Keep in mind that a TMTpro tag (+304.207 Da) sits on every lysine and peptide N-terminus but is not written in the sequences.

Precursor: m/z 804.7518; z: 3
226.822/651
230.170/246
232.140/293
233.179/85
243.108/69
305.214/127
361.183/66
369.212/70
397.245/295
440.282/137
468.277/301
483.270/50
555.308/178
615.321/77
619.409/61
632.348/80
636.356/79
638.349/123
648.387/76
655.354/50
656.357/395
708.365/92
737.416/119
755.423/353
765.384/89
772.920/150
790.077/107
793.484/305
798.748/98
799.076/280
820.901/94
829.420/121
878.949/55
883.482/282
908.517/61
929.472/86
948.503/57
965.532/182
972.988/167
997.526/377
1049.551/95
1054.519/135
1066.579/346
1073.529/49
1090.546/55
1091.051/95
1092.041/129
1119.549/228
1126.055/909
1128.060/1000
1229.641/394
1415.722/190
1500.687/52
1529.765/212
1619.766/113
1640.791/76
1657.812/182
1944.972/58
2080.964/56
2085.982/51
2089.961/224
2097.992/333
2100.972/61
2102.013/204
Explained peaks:
232.140	y2 +GR
361.183	y3 +E
793.484	y4 +K
397.245	y4(2+)
908.517	y5 +D
965.532	y6 +G
483.270	y6(2+)
1066.579	y7 +T
1229.641	y8 +Y
615.321	y8(2+)
1415.722	y9 +W
708.365	y9(2+)
1529.765	y10 +N
765.384	y10(2+)
1657.812	y11 +Q
829.420	y11(2+)
878.949	y12(2+) +V
929.472	y13(2+) +T
1944.972	y14 +S
972.988	y14(2+)
468.277	b1 +Y
555.308	b2 +S
656.357	b3 +T
755.423	b4 +V
883.482	b5 +Q
997.526	b6 +N
1619.766	b11
1091.051	b13(2+) +KE
948.503	y6-NH3
1049.551	y7-NH3
1640.791	y11-NH3
820.901	y11-NH3(2+)
638.349	b3-H2O
737.416	b4-H2O
440.282	a1
798.748	prec-H2O(3+)
799.076	prec-NH3(3+)
243.108	int QN
305.214	cleaved tag
Candidate sequences:
* YSTVQNWYTGDKEGR (prob. 99%)
Modifications: only the fixed ones
Monoisotopic mass: 2411.2367 Da
Precursor error: -1.3 ppm
Matched intensity: 57%
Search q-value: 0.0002
Protein match: ABC transporter permease (sufB, Q6MRA6)
Location: 270-284
Observed mass: 2411.234 Da
Residues the ladder does not order: G14-R15

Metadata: Sample source (organism): Bdellovibrio bacteriovorus HD100. The sample: strain: HD100 and K-12 MG1655; material: cell pellet; genotype: wild type; medium: Ca/HEPES buffer. Digested with trypsin. Source instrument: Orbitrap Fusion Lumos.